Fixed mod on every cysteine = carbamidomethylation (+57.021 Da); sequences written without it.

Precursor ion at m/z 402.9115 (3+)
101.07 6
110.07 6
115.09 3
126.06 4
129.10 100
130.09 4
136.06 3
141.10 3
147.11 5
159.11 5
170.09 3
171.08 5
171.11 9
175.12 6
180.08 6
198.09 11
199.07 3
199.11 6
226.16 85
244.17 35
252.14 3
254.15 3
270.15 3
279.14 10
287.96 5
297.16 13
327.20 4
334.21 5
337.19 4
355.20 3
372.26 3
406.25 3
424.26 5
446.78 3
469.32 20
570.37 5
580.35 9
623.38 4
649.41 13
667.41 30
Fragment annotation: [(101.07, "a1"), (129.10, "y1-H2O"), (130.09, "y1-NH3"), (147.11, "y1"), (198.09, "b2-H2O"), (199.07, "b2-NH3"), (226.16, "y2-H2O"), (244.17, "y2"), (297.16, "b3-H2O"), (327.20, "internal-KPT"), (334.21, "y6(2+)"), (372.26, "y3"), (424.26, "internal-PKPT"), (446.78, "y8(2+)"), (469.32, "y4"), (570.37, "y5"), (649.41, "y6-H2O"), (667.41, "y6")]
Potential peptides:
1. QSVPKPTPKPK (0.99)
Chemical formula: C55H95N15O15
Precursor error: -0.4 ppm
Bond coverage: 7 of 10
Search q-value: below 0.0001
Organism: Neurospora crassa
Order taken from the database: Q1-V3, P4-K5

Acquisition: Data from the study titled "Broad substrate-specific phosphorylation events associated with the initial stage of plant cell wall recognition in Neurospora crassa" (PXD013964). The sample originates from Neurospora crassa. Protease for the digest: trypsin. Mass spectrometer: Q Exactive.